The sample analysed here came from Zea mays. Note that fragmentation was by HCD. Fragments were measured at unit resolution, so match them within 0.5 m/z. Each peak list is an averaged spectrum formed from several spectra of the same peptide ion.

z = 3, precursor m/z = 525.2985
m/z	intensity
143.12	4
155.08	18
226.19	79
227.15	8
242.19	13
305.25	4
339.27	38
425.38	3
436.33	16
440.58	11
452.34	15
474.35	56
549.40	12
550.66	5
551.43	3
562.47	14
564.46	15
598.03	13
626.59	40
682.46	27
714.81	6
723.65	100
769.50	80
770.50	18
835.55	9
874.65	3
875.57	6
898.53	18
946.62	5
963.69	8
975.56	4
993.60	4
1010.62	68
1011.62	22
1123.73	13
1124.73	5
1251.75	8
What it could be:
* KPPGAILQSAHAVER - 99%
Theoretical neutral mass: 1572.8736 Da
Explained peaks:
143.12	4	unassigned
155.08	18	unassigned
226.19	79	b2
227.15	8	unassigned
242.19	13	unassigned
305.25	4	b3-H2O
339.27	38	b7++
425.38	3	unassigned
436.33	16	unassigned
440.58	11	y8-H2O++
452.34	15	unassigned
474.35	56	y4
549.40	12	unassigned
550.66	5	unassigned
551.43	3	unassigned
562.47	14	y10++
564.46	15	b6
598.03	13	y11++
626.59	40	y12++
682.46	27	y6
714.81	6	unassigned
723.65	100	y14++
769.50	80	y7
770.50	18	y7 iso1
835.55	9	unassigned
874.65	3	b9-H2O
875.57	6	b9-NH3
898.53	18	unassigned
946.62	5	b10-NH3
963.69	8	b10
975.56	4	unassigned
993.60	4	y9-NH3
1010.62	68	y9
1011.62	22	y9 iso1
1123.73	13	y10
1124.73	5	y10 iso1
1251.75	8	y12